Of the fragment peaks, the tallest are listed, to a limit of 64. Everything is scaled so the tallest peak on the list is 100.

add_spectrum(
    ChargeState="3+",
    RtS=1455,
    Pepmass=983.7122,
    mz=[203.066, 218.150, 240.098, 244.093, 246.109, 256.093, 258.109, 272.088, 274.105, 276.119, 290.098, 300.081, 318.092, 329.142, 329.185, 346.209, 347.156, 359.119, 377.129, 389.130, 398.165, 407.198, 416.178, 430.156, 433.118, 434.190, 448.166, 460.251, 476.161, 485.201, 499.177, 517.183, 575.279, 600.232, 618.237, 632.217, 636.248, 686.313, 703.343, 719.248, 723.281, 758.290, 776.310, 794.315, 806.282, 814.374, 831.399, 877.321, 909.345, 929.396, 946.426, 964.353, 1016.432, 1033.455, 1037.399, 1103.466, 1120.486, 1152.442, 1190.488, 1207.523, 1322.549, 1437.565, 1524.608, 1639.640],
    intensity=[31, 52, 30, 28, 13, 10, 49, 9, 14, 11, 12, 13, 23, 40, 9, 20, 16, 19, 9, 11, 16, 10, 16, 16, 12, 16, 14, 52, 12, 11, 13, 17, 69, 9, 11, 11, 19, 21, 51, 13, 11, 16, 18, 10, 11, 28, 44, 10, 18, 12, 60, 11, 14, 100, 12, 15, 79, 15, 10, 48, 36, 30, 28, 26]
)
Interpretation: STSASSDSADQDSADSDDSSSDQQDNQAK (confidence 99%)
Molecular formula: C108H169N35O62; Monoisotopic mass: 2948.1147 Da; Precursor mass error: +0.0 ppm; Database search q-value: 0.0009; Protein: UPAR/Ly6 domain-containing protein (RvY_17108-1, A0A1D1W1V6); Taxon: Ramazzottius varieornatus
Marked peaks:
203.066 → internal SD
218.150 → y2
244.093 → internal DQ
246.109 → internal SAS
256.093 → internal DSA-H2O
258.109 → b3-H2O
272.088 → internal SSD-H2O
274.105 → internal DSA
276.119 → b3
290.098 → internal SSD
300.081 → internal DSD-H2O
318.092 → internal DSD
329.142 → b4-H2O
329.185 → y3-NH3
346.209 → y3
347.156 → b4
359.119 → internal DQD
377.129 → internal SSDS
389.130 → internal DSAD
407.198 → y7-H2O++
416.178 → b5-H2O
430.156 → internal ADQD
433.118 → internal DSDD
434.190 → b5
460.251 → y4
575.279 → y5
618.237 → b7-H2O
636.248 → b7
686.313 → y6-NH3
703.343 → y6
723.281 → b8
776.310 → b9-H2O
794.315 → b9
814.374 → y7-NH3
831.399 → y7
909.345 → b10
929.396 → y8-NH3
946.426 → y8
1016.432 → y9-NH3
1033.455 → y9
1037.399 → b11
1103.466 → y10-NH3
1120.486 → y10
1152.442 → b12
1190.488 → y11-NH3
1207.523 → y11
1322.549 → y12
1437.565 → y13
1524.608 → y14
1639.640 → y15

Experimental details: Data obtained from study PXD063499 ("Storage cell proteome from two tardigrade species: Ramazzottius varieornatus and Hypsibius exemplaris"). The study covers Ramazzottius varieornatus and Hypsibius exemplaris. Experimental condition: material: storage cells; treatment: starved 48 h. Proteins were digested with trypsin. Instrument: Orbitrap Exploris 480 (fragmentation by HCD).